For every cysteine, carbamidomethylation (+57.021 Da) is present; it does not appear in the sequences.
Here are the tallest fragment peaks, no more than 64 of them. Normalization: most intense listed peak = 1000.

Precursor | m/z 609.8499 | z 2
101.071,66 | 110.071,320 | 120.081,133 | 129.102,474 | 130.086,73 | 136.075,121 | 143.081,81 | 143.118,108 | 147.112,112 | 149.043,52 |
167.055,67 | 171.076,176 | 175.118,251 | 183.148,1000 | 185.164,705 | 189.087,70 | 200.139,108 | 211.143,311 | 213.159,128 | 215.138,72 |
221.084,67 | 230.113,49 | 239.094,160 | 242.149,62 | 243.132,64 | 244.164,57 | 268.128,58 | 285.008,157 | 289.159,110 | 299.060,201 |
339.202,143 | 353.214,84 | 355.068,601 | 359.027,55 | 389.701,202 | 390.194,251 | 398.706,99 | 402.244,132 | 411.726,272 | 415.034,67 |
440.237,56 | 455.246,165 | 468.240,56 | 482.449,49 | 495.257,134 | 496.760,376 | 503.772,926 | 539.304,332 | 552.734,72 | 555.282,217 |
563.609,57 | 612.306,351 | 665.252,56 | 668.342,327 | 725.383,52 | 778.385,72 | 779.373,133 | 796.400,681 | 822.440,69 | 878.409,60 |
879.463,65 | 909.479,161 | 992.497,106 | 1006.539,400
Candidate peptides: {"LVPIQEHINR": 0.99}
Elemental formula: C54H91N17O15; Theoretical neutral mass: 1217.6881 Da; Mass error: -2.3 ppm; Matched intensity: 58%; Backbone bonds with an ion: 8 of 9; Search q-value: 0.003; From protein: Isocitrate lyase (DASC09_003340, A0AAV5QE71); Residues: 218-227; Neutral mass: 1217.685 Da; Residues the ladder does not order: L1-V2
Peak annotations: imm(Q) 101.071 | imm(H) 110.071 | y1 175.118 | internal-PI-28 183.148 | a2 185.164 | internal-PI 211.143 | b2 213.159 | internal-IQ 242.149 | y2 289.159 | internal-PIQ 339.202 | y6-18^2 389.701 | y6-17^2 390.194 | y6^2 398.706 | y3 402.244 | y7^2 455.246 | internal-PIQE 468.240 | y8-17^2 495.257 | y8^2 503.772 | y4 539.304 | y5 668.342 | y6-18 778.385 | y6-17 779.373 | y6 796.400 | y7 909.479 | y8 1006.539

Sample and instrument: The material is from Saccharomycopsis capsularis. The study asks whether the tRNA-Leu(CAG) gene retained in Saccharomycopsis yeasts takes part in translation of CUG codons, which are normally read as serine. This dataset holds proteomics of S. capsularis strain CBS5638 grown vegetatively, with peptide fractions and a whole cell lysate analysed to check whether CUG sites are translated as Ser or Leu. Experimental condition: strain: CBS5638; material: cells; time: 3 days (vegetative growth); medium: YPD agar. Enzymatic digestion was performed using trypsin. Instrument: Q Exactive; fragmentation: HCD.